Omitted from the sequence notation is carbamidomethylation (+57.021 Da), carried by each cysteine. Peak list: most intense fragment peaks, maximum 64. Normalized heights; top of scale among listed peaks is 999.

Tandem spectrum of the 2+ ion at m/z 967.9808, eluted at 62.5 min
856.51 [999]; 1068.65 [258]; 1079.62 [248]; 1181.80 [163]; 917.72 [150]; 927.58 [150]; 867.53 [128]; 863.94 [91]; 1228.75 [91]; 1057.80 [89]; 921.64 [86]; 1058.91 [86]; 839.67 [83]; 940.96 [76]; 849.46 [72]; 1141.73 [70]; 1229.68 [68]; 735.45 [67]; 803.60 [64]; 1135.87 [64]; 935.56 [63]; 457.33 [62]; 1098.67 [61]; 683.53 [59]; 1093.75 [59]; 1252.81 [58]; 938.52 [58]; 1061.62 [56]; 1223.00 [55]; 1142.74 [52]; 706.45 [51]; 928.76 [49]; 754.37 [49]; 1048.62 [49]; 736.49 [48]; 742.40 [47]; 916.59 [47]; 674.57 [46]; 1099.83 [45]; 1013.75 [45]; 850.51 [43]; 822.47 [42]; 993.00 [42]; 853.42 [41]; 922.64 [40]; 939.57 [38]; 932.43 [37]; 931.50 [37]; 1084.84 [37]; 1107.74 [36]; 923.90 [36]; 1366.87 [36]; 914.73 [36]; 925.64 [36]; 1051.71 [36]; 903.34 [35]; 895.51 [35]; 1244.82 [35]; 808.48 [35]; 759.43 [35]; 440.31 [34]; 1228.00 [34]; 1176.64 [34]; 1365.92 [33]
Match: YGGEEFALVLPNTSPGGAR (90%)
Modifications: none
Molecular formula: C86H131N23O28
Theoretical neutral mass: 1933.9534 Da
Mass error: -3.3 ppm
Intensity explained: 46%
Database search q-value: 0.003
Observed mass: 1933.947 Da
Order not fixed by the main ion series: Y1-F6, V9-L10, N12-S14, P15-R19
Labelled peaks:
y5-NH3	440.31
y5	457.33
y8-NH3	742.40
b7	754.37
y8	759.43
b8-H2O	849.46
b8-H2O M+1	850.51
y9	856.51
b8	867.53
a9	938.52
b10-H2O	1061.62
y11	1068.65
b10	1079.62
b11	1176.64
y12	1181.80
y13	1252.81

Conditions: The peptides result from digestion with trypsin. Fragment tolerance: 0.5 m/z.